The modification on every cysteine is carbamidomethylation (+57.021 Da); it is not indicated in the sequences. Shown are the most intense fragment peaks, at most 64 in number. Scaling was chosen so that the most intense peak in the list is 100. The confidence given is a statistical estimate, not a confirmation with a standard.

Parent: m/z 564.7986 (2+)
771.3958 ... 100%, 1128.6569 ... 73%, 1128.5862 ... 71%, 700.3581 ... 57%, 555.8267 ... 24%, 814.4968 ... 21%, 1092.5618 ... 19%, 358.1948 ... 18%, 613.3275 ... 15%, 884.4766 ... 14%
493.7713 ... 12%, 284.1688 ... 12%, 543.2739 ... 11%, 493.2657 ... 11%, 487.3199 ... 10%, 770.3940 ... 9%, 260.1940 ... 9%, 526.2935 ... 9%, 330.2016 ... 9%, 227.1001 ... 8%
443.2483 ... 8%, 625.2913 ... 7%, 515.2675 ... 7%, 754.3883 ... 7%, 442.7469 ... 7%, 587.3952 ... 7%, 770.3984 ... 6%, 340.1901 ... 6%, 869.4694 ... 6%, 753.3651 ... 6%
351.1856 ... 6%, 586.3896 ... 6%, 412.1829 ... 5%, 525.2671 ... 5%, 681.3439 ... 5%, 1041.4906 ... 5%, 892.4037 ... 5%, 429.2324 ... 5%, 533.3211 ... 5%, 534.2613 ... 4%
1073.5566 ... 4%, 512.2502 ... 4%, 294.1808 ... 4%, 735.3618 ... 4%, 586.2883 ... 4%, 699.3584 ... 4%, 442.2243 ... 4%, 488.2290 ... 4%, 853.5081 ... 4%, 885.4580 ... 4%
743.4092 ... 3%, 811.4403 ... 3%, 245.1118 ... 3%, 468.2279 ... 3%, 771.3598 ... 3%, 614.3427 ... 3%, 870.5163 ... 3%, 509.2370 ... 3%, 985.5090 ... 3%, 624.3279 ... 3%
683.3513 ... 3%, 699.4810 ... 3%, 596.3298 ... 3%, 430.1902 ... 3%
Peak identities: 771.3958: y7, 1128.5862: prec, 700.3581: y6, 358.1948: b3, 613.3275: y5, 884.4766: y8, 493.7713: y9²⁺+i, 284.1688: y2, 493.2657: y9²⁺, 526.2935: y4, 330.2016: a3, 227.1001: b2-H2O, 442.7469: y8²⁺, 429.2324: b4, 245.1118: b2
Possible identities:
1. (ac)-TTLASSIEHK (very high, 99%)
PTMs: acetylation on the N-terminus
Elemental formula: C48H81N13O18
Error: +0.3 ppm
Share of listed intensity explained: 49%
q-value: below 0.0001
Protein match: Protein ASG7 (ASG7, P46993)
Taxon: Saccharomyces cerevisiae
Measured neutral mass: 1127.583 Da
Stretches of unproven order: I7-E8, H9-K10

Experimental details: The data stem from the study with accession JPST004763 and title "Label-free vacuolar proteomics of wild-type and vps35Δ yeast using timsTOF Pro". Sample source (organism): Saccharomyces cerevisiae. Sample details: strain: BY4741; material: isolated vacuoles; genotype: vps35 deletion; time: stationary phase. Proteolysis: trypsin. Note that the instrument was timsTOF Pro.